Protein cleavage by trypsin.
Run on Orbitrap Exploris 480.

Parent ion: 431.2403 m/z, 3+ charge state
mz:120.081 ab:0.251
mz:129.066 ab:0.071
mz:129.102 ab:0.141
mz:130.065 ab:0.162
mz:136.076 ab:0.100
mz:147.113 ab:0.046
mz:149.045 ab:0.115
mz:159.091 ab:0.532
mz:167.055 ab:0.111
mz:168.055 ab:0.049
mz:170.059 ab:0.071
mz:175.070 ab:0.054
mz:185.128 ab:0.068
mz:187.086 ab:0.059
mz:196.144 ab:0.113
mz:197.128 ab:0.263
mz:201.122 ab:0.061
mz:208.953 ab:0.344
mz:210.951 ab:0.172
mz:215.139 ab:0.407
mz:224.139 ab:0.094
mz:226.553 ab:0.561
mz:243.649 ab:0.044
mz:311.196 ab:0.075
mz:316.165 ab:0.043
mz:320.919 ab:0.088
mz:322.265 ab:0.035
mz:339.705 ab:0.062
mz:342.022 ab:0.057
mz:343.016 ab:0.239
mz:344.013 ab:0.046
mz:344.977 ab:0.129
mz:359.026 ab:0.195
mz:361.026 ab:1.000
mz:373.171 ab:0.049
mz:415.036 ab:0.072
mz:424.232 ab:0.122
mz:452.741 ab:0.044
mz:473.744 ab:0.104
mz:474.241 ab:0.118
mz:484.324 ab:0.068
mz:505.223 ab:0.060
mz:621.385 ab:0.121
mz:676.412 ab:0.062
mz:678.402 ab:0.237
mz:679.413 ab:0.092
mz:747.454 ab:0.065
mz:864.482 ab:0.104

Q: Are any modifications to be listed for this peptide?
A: The answer is no.

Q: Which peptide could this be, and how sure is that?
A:
* QLWWGHRIPV (confidence 99%)

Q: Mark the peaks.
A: 159.091 (immonium W); 197.128 (y2-18); 215.139 (y2); 224.139 (b2-18); 311.196 (y5^2); 339.705 (y6^2); 424.232 (y7-17^2); 473.744 (b7-18^2); 474.241 (b7-17^2); 484.324 (y4); 621.385 (y5); 678.402 (y6); 864.482 (y7)

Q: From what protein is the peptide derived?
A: Valine--tRNA ligase (valS, H9UBI1), residues 403 to 412.

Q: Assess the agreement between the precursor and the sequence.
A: Error in ppm: +0.4 (calculated m/z 431.2401).

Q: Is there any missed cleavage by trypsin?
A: 1 missed: after R7.

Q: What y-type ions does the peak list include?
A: y2, y4, y5, y6 and y7.